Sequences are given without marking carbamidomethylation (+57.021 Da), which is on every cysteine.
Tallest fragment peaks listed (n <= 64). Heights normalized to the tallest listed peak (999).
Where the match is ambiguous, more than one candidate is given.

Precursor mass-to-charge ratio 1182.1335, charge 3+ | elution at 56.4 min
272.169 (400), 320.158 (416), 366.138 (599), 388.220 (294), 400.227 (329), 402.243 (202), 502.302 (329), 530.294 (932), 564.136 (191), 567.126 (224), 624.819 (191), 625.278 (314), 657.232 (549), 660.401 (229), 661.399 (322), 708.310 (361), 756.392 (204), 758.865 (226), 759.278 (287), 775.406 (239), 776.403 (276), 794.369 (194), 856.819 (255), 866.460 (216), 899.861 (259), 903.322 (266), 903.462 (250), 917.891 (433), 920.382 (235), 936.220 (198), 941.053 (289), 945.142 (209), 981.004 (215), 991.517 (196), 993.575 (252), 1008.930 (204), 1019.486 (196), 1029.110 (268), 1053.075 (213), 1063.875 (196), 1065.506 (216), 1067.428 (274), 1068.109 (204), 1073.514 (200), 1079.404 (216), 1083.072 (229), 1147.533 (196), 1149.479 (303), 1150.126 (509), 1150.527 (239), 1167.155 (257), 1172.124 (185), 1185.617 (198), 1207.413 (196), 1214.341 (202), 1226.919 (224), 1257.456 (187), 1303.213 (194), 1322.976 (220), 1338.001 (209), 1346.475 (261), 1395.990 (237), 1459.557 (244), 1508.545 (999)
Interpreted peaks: 272.17: y2, 320.16: b3, 400.23: y3, 502.30: a5, 530.29: b5, 756.39: b7, 775.41: y6, 899.86: y15-H3PO4²⁺, 903.46: b8, 1019.49: y8, 1063.88: y17²⁺, 1079.40: y18-H3PO4²⁺, 1149.48: parent-H3PO4³⁺
Proposed sequence: TFAPLPEFEQEEDDGEVT[Phospho]EDS[Phospho]DEDFIQPR
Match confidence: probable
Alternatives: none
Chemical formula: C146H212N34O65P2
Theoretical neutral mass: 3543.3804 Da
Bond coverage: 9 of 28
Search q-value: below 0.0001
Species: Homo sapiens
Order not shown by the fragments: T1-A3, P4-L5, P6-E7, E9-E12, D13-S21, D22-E23, D24-I26, P28-R29

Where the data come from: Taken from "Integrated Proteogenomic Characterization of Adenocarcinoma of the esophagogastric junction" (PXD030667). Derived from Homo sapiens. The enzyme used for digestion was trypsin. Instrument = autoflex.